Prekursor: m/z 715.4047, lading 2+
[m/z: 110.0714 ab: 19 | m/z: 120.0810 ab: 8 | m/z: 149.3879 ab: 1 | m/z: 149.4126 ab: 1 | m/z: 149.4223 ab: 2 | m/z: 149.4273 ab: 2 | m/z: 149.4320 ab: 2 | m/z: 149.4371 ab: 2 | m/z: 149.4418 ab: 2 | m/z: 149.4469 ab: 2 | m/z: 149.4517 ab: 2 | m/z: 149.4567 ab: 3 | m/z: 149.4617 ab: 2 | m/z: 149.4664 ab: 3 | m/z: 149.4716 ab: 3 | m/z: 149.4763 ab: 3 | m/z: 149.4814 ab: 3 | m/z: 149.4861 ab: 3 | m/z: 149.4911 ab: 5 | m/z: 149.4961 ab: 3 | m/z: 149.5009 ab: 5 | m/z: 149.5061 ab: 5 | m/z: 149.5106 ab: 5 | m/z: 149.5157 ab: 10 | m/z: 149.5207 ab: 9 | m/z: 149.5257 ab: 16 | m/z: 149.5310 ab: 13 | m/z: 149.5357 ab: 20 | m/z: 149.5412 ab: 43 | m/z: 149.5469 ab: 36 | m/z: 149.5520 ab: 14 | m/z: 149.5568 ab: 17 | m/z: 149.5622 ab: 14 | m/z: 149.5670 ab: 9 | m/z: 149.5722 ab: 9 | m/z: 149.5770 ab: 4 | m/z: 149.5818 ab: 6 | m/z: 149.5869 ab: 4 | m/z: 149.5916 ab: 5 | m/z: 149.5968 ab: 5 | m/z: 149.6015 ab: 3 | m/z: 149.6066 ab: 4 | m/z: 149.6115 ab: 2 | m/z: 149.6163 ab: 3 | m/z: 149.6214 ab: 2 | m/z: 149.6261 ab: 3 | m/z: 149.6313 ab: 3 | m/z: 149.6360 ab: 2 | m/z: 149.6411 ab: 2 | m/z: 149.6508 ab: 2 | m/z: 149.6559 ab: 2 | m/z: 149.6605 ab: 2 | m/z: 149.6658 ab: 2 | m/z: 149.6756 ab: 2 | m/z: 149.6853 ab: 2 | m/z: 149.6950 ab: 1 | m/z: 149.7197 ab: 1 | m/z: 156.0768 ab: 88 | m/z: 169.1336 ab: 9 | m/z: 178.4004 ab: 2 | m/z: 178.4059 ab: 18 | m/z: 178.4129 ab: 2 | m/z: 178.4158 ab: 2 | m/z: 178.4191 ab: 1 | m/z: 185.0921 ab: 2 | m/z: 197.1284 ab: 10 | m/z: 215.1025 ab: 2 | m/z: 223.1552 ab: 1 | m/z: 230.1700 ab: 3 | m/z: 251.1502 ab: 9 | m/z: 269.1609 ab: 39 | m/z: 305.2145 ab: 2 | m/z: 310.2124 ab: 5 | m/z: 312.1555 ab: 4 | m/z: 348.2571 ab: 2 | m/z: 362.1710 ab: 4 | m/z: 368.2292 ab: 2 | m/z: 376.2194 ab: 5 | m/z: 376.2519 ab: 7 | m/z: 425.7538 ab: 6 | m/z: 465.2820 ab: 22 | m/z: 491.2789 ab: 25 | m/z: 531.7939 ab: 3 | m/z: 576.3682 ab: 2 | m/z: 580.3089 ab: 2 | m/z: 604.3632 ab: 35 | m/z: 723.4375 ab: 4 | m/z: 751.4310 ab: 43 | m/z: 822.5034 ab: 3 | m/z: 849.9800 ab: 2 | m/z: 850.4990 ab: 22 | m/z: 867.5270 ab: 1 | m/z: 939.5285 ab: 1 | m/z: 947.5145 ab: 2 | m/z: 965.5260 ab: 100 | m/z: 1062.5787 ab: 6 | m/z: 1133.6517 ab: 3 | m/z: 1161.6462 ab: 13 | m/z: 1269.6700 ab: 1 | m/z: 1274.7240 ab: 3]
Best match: (+304.21)-ADIFVDPVLH
ID confidence: 0.99
Modifications: a TMTpro tag on the N-terminus; Calculated mass: 1428.7938 Da; Backbone bonds with an ion: 9 of 9; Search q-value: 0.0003; Species: Homo sapiens; Order not fixed by the main ion series: none
Explained peaks: H immonium (110.0714) | F immonium (120.0810) | y1 (156.0768) | internal PV-CO (169.1336) | internal PV (197.1284) | internal VD (215.1025) | y2-H2O (251.1502) | y2 (269.1609) | whole tag (305.2145) | internal PVL (310.2124) | internal VDP (312.1555) | a1 (348.2571) | internal FVD (362.1710) | y3 (368.2292) | b1 (376.2519) | y4 (465.2820) | b2 (491.2789) | a3 (576.3682) | y5 (580.3089) | b3 (604.3632) | a4 (723.4375) | b4 (751.4310) | a5 (822.5034) | b5 (850.4990) | y8 (939.5285) | b6-H2O (947.5145) | b6 (965.5260) | b7 (1062.5787) | a8 (1133.6517) | b8 (1161.6462) | b9 (1274.7240)

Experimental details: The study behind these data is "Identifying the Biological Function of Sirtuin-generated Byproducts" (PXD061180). The sample originates from Homo sapiens. Experimental condition: strain: HCT116; material: cell lysate; extract: soluble fraction after 48-58 °C heat gradient; multiplexed treatments: water control, O-acetyl-ADP-ribose, ADP-ribose, nicotinamide, NAD, AMP (1 mM each). The protease used was trypsin. Spectra were recorded on Orbitrap Fusion Lumos using HCD fragmentation.